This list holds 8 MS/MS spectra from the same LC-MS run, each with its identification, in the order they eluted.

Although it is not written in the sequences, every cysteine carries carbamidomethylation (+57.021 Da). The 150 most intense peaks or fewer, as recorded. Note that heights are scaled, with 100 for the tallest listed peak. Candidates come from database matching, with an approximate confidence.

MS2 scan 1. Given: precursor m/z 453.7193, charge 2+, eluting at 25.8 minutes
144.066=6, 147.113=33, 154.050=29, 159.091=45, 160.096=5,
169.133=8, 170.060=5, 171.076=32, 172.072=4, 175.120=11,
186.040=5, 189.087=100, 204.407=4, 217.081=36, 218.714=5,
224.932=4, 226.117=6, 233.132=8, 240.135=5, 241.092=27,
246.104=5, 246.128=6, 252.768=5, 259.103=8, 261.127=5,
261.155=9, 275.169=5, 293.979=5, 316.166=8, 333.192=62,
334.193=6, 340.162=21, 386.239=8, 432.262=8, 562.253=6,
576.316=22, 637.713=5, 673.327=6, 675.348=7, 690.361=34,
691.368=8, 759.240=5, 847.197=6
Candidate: SENGSVWK
Conf.: confident, 99%
Mods: none
Share of listed intensity explained: 64%
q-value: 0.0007
From protein: Ankyrin-1 (ANK1, P16157)
Residues whose order the peaks leave open: S1-E2, G4-S5
Identified fragments:
147.11  y1
159.09  W immonium
160.10  W immonium M+1
172.07  int(NG)
189.09  a2
217.08  b2
241.09  int(NGS-H2O)
259.10  int(NGS)
316.17  y2-NH3
333.19  y2
334.19  y2 M+1
432.26  y3
576.32  y5
673.33  y6-NH3
690.36  y6
691.37  y6 M+1

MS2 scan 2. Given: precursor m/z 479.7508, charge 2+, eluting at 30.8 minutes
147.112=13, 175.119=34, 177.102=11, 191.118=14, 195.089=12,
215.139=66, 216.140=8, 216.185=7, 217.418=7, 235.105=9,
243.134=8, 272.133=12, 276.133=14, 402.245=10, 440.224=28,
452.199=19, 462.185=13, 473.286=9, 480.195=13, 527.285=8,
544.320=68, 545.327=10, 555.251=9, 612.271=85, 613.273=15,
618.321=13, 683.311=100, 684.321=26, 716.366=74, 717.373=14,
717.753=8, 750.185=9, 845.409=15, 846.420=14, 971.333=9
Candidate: LEGDAALNR
Conf.: confident, 99%
Mods: none
Share of listed intensity explained: 44%
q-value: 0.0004
From protein: Protein SGT1 homolog (SUGT1, Q9Y2Z0)
Residues whose order the peaks leave open: G3-D4, L7-N8
Identified fragments:
175.12  y1
215.14  a2
216.14  a2 M+1
243.13  b2
272.13  y2-NH3
402.25  y3
473.29  y4
544.32  y5
545.33  y5 M+1
716.37  y7
717.37  y7 M+1
845.41  y8
846.42  y8 M+1

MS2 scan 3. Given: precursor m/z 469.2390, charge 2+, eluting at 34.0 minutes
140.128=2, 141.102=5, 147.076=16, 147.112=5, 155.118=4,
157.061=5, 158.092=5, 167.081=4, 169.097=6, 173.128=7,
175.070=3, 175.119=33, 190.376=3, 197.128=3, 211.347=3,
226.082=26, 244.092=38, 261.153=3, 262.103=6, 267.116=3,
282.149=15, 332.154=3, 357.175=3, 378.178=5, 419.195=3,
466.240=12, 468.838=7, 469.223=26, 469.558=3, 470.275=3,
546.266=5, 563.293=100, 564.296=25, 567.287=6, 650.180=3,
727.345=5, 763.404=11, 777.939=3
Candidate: SSSLPAYGR
Conf.: confident, 99%
Mods: none
Share of listed intensity explained: 70%
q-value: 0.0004
From protein: Dematin (DMTN, Q08495)
Residues whose order the peaks leave open: A6-G8
Identified fragments:
141.10  int(PA-CO)
147.08  a2
157.06  b2-H2O
158.09  y1-NH3
169.10  int(PA)
175.07  b2
175.12  y1
244.09  b3-H2O
262.10  b3
282.15  y5^2
357.18  b4-H2O
378.18  y3-NH3
466.24  y4
546.27  y5-NH3
563.29  y5
564.30  y5 M+1
763.40  y7

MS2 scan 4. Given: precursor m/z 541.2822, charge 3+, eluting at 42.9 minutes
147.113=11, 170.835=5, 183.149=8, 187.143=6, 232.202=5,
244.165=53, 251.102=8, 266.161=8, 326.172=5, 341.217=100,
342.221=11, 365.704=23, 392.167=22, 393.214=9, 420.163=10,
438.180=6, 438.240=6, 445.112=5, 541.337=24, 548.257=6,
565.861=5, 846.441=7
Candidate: EGNHKPIDYLNPPK
Conf.: fairly confident, 90%
Mods: none
Share of listed intensity explained: 65%
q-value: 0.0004
From protein: Arginase-1 (ARG1, P05089)
Residues whose order the peaks leave open: E1-H4, K5-I7, D8-N11
Identified fragments:
147.11  y1
244.17  y2
266.16  int(HK)
326.17  int(PID)
341.22  y3
342.22  y3 M+1
420.16  b4-H2O
438.18  b4
438.24  y4-NH3
548.26  b5-H2O
846.44  y7

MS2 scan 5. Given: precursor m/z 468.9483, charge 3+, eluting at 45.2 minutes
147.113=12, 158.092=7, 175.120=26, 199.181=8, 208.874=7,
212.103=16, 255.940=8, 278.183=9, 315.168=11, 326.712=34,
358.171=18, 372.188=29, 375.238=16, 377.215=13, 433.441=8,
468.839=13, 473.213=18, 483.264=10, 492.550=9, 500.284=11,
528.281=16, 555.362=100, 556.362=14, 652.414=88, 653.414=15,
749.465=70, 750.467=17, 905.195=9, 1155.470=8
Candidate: KGGDGIKPPPIIGR
Conf.: fairly confident, 90%
Mods: none
Share of listed intensity explained: 73%
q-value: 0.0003
From protein: Obg-like ATPase 1 (OLA1, Q9NTK5)
Residues whose order the peaks leave open: K1-D4, G5-I6, P10-G13
Identified fragments:
158.09  y1-NH3
175.12  y1
278.18  y5^2
326.71  y6^2
358.17  b4
375.24  y7^2
377.22  b8^2
500.28  a6
528.28  b6
555.36  y5
556.36  y5 M+1
652.41  y6
653.41  y6 M+1
749.47  y7
750.47  y7 M+1

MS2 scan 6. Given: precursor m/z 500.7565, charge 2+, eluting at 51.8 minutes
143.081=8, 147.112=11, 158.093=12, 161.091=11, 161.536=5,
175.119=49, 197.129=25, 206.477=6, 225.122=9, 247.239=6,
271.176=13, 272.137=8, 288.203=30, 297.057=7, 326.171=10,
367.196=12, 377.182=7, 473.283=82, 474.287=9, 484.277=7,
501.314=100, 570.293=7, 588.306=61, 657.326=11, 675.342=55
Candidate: [-17.0265]-QLTSDGQLR
Conf.: confident, 99%
Mods: cyclisation to pyroglutamate on the N-terminus
Share of listed intensity explained: 65%
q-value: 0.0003
From protein: Mitochondrial enolase superfamily member 1 (ENOSF1, Q7L5Y1)
Residues whose order the peaks leave open: Q1-L2, G6-Q7
Identified fragments:
158.09  y1-NH3
175.12  y1
197.13  a2
225.12  b2
271.18  y2-NH3
288.20  y2
326.17  b3
473.28  y4
474.29  y4 M+1
588.31  y5
657.33  y6-H2O
675.34  y6

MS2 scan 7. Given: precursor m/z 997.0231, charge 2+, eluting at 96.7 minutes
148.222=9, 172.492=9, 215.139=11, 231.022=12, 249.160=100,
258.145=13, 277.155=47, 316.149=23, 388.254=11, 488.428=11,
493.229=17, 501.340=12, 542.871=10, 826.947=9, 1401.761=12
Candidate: YITDVLTEEDALEILQK
Conf.: fairly confident, 90%
Mods: none
Share of listed intensity explained: 81%
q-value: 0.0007
From protein: Mitochondrial enolase superfamily member 1 (ENOSF1, Q7L5Y1)
Residues whose order the peaks leave open: Y1-I2, T3-D4, L6-E13, L15-K17
Identified fragments:
215.14  int(IT)
249.16  a2
258.15  y2-NH3
277.16  b2
316.15  int(TDV)
388.25  y3
493.23  b4
501.34  y4
1401.76  y12

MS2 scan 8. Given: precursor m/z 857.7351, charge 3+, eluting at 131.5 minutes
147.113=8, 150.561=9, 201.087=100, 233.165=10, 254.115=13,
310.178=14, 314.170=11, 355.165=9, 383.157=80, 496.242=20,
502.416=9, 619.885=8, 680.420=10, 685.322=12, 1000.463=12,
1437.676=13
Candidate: [-17.0265]-QAAELFLDTVSTFTSYELM[+15.9949]DYK
Conf.: fairly confident, 90%
Mods: cyclisation to pyroglutamate on the N-terminus and oxidation on M19
Share of listed intensity explained: 83%
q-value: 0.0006
From protein: 26S proteasome non-ATPase regulatory subunit 6 (PSMD6, Q15008)
Residues whose order the peaks leave open: Q1-A3, F6-E17, L18-D20
Identified fragments:
147.11  y1
201.09  int(AE)
254.12  b3
310.18  y2
314.17  int(AEL)
355.17  a4
383.16  b4
496.24  b5
685.32  y5
1000.46  y8-CH4SO

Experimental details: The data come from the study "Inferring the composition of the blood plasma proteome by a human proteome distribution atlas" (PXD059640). Organism: Homo sapiens. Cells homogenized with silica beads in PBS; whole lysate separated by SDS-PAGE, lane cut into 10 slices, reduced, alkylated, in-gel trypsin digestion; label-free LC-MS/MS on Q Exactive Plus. Protein digestion was performed with trypsin. Fragmentation used: HCD.